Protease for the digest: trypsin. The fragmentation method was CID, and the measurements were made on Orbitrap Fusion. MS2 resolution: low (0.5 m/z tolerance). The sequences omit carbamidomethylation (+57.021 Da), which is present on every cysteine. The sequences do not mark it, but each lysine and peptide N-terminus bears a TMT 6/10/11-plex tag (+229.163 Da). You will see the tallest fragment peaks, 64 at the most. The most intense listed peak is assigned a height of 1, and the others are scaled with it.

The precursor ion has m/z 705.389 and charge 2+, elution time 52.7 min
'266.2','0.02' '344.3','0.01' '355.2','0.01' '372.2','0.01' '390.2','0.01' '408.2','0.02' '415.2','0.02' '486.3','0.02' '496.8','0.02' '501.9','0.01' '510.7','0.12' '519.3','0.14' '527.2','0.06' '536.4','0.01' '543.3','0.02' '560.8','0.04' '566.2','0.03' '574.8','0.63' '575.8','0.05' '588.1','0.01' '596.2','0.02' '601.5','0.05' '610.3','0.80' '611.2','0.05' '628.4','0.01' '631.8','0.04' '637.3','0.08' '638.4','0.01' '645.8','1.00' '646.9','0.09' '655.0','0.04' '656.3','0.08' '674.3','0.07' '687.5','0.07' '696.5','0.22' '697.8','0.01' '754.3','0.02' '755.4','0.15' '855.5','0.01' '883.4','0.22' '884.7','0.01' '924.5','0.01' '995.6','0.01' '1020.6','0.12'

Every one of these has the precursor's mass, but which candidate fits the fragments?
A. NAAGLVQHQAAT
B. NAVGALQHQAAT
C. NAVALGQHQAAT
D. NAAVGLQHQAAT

Choose A, NAAGLVQHQAAT. Ion matches (b and y): 18 for A, 13 for B, 13 for C and 15 for D.

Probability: 99%
Interpreted peaks: 645.8 is b11^2, 610.3 is b10^2, 574.8 is b9^2, 883.4 is b7, 696.5 is p-H2O^2, 755.4 is b6, 1020.6 is b8, 510.7 is b8^2, 637.3 is y6-H2O, 656.3 is b5, 527.2 is y5, 486.3 is b3